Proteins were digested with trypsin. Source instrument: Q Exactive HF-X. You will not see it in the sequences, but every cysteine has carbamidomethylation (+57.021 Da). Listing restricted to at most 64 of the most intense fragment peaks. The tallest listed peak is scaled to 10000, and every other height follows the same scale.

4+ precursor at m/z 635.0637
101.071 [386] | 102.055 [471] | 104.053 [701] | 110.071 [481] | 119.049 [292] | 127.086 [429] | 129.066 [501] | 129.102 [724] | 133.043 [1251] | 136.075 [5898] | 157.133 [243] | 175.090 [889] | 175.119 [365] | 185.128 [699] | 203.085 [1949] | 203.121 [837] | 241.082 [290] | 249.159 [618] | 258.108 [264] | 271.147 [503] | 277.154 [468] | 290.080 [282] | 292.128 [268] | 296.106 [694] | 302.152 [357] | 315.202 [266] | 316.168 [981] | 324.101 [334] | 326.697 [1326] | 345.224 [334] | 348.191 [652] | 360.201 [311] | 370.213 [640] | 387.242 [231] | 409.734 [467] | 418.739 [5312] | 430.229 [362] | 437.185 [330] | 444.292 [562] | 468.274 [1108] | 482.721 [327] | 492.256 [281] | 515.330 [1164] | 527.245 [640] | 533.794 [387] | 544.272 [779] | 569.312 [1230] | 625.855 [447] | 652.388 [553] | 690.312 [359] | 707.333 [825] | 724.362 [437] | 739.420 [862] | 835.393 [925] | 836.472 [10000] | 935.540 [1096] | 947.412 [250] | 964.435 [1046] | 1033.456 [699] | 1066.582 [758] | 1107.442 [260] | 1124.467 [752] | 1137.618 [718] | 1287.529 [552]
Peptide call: KSVDNYQECYLAMVPSHAVVAR
Probability correct: 99%
Calculated monoisotopic mass: 2536.2203 Da; Share of listed intensity explained: 91%; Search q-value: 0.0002; Precursor neutral mass: 2536.226 Da; Stretches of unproven order: K1-V3, V20-A21
Annotated peaks: {"y8": 836.472, "imm. Y": 136.075, "y8++": 418.739, "internal AM": 203.085, "y6++": 326.697, "imm. C(cam)": 133.043, "y11++": 569.312, "y5": 515.330, "y9++": 468.274, "y9": 935.540, "b8": 964.435, "internal LAM": 316.168, "b7": 835.393, "internal AM-CO": 175.090, "y7": 739.420, "b6": 707.333, "b5": 544.272, "y10": 1066.582, "b9": 1124.467, "y11": 1137.618, "imm. M": 104.053, "internal LA": 185.128, "internal CY-CO": 296.106, "internal YLA": 348.191, "y7++": 370.213, "b5-NH3": 527.245, "internal YL-CO": 249.159, "y4": 444.292, "y6": 652.388, "b10": 1287.529, "imm. H": 110.071, "imm. E": 102.055, "internal YL": 277.154, "y8-H2O++": 409.734, "y12++": 625.855, "y10++": 533.794, "imm. Q": 101.071, "y1": 175.119, "b4": 430.229, "b6-NH3": 690.312, "internal AMV": 302.152, "internal CY": 324.101, "y3": 345.224, "internal CYL": 437.185, "b8++": 482.721, "internal EC": 290.080, "internal PSHAV": 492.256, "internal YQ": 292.128, "b3": 315.202, "internal QE": 258.108, "b9-NH3": 1107.442, "b8-NH3": 947.412, "internal LA-CO": 157.133}